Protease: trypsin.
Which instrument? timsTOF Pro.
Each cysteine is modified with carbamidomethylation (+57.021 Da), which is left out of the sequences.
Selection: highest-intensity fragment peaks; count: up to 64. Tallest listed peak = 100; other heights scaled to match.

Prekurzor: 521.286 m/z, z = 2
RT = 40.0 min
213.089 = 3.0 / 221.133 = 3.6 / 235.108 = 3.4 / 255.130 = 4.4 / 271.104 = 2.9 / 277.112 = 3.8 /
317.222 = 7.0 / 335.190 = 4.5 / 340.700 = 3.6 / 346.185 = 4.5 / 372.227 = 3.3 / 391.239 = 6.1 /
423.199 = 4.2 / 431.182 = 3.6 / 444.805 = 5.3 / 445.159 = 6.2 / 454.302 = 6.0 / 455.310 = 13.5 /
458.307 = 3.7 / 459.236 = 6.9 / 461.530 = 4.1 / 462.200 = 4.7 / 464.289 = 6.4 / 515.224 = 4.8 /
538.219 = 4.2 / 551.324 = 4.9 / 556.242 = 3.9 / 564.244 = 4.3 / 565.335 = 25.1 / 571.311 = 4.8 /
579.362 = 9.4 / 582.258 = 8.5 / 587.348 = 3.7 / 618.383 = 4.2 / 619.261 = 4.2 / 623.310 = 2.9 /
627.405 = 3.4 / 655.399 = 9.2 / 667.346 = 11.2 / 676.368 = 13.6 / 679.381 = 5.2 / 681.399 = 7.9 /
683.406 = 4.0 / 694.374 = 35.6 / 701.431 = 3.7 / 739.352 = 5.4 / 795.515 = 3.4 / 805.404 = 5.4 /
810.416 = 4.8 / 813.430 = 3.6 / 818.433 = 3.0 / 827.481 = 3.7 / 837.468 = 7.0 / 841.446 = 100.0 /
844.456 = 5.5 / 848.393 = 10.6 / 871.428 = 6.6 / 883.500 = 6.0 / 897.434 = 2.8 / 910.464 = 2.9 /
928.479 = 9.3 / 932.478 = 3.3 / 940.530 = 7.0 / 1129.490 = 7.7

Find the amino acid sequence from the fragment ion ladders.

Precursor neutral mass is 1040.557 Da (m/z 521.286, charge state 2+).

y ions: C-terminus first, starting mass water plus a proton (19.018):
y ion 317.222: +298.204 = a stretch of undetermined residues
y ion 464.289: +147.067 = F
y ion 565.335: +101.046 = T
y ion 694.374: +129.039 = E
y ion 841.446: +147.072 = F
y ion 940.530: +99.084 = V
Step from the final y ion to the whole peptide (MH+): 101.03 = T

Together the steps give TVFETF<298.204>, with each open stretch written as its mass.

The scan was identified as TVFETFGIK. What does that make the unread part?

- GIK: calculated 298.200, observed 298.204
The peptide's calculated mass is 1040.554 Da.

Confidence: almost certain, 99%
Fragment assignments: 317.222 y3, 464.289 y4, 565.335 y5, 694.374 y6, 841.446 y7, 940.530 y8, 676.368 y6-H2O